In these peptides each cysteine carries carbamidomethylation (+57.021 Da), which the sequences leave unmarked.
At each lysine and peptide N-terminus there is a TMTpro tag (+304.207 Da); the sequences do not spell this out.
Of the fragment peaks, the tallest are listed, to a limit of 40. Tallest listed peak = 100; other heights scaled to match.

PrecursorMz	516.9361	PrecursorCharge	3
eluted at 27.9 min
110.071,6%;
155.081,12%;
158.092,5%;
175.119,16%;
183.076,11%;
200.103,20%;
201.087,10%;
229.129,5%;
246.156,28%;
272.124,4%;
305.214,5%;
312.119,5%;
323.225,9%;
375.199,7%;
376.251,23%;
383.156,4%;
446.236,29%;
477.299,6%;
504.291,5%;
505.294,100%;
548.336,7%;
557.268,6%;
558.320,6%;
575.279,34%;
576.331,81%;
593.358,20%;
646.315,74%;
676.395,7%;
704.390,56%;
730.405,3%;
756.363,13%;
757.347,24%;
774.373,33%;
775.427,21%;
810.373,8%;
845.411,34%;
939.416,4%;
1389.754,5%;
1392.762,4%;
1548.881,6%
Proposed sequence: AEAQAQAEAEAR
How sure: 0.99
Other possibilities: n/a
Mods: only the fixed ones
Elemental formula: C57[13C]7H106N18[15N]2O24
Theoretical neutral mass: 1547.7864 Da
Precursor mass error: +0.0 ppm
Matched intensity: 88%
Order taken from the database: none
Fragment annotation: y1-17 at 158.092, y1 at 175.119, int EA-18 at 183.076, int AQ at 200.103, int EA at 201.087, y2-17 at 229.129, y2 at 246.156, int AEA at 272.124, tag ion at 305.214, y3 at 375.199, b1 at 376.251, y4 at 446.236, a2 at 477.299, b2 at 505.294, a3 at 548.336, y5-18 at 557.268, b3-18 at 558.320, y5 at 575.279, b3 at 576.331, y6 at 646.315, a4 at 676.395, b4 at 704.390, y7-18 at 756.363, y7-17 at 757.347, y7 at 774.373, b5 at 775.427, y8 at 845.411

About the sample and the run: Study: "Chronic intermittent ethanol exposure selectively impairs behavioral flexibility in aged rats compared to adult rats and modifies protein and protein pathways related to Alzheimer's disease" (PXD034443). The sample derives from Rattus norvegicus. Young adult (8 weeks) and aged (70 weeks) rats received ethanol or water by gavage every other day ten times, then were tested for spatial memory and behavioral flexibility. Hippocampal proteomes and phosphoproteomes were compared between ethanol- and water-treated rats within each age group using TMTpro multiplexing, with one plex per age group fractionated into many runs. Conditions of this sample: material: hippocampus; time: aged (70 weeks old at start); tmt mix: ethanol gavage and water gavage rats; fraction: 1. Protease: trypsin. The spectra were recorded on Q Exactive HF.